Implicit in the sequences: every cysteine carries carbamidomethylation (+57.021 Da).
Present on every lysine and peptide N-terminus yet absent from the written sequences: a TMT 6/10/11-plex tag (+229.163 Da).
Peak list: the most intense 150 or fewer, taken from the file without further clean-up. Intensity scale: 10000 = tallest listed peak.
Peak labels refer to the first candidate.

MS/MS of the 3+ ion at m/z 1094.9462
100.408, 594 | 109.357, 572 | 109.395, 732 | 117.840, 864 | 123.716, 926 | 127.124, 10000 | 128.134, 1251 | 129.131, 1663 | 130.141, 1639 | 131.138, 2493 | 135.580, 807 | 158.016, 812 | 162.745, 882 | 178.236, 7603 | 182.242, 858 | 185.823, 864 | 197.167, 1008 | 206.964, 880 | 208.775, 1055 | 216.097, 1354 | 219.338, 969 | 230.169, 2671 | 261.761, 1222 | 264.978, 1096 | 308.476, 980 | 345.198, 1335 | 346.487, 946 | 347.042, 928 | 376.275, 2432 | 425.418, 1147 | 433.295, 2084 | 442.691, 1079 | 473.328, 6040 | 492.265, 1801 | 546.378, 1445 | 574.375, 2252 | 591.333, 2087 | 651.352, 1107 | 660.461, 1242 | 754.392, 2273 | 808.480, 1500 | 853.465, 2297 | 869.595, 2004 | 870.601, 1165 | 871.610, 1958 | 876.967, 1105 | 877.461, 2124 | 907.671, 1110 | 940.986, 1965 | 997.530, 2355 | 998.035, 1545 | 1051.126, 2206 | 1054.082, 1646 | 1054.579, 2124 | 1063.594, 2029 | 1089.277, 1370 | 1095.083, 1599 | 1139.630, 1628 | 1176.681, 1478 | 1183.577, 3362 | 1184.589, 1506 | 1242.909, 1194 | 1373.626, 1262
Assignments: 127.124: tag reporter, 128.134: tag reporter, 129.131: tag reporter, 130.141: tag reporter, 131.138: tag reporter, 216.097: internal SQ, 230.169: cleaved tag, 345.198: b1+, 376.275: y1+, 473.328: y2+, 492.265: b2+, 574.375: y3+, 591.333: b3+, 754.392: b4+, 808.480: y5+, 853.465: b5+, 876.967: b11++, 877.461: b11++ M+1, 940.986: b12++, 997.530: b13++, 998.035: b13++ M+1, 1054.082: b14++, 1054.579: b14++ M+1, 1063.594: y8+, 1089.277: precursor-NH3+++, 1176.681: y9+, 1183.577: b8+, 1184.589: b8+ M+1
Proposed peptide: DFVYVSQDPKDQLLLGPTYATPK
Conf.: 0.99
Other candidates: none
Mods: only the fixed ones
Elemental formula: C144[13C]12H243N30[15N]3O43
Error: +0.4 ppm
Explained intensity: 58%
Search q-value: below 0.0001
From protein: Trifunctional enzyme subunit beta, mitochondrial (HADHB, A0ABI7XL76)
Residues: 374-396
Taxon: Felis catus
Stretches of unproven order: S6-D8, P9-D11, G16-T18, Y19-A20

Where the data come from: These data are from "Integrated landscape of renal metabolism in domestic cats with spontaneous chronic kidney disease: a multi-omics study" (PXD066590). The sample is from Felis catus. Sample details: material: kidney cortex. Protein digestion was performed with trypsin. Instrument for these spectra: Orbitrap Fusion Lumos.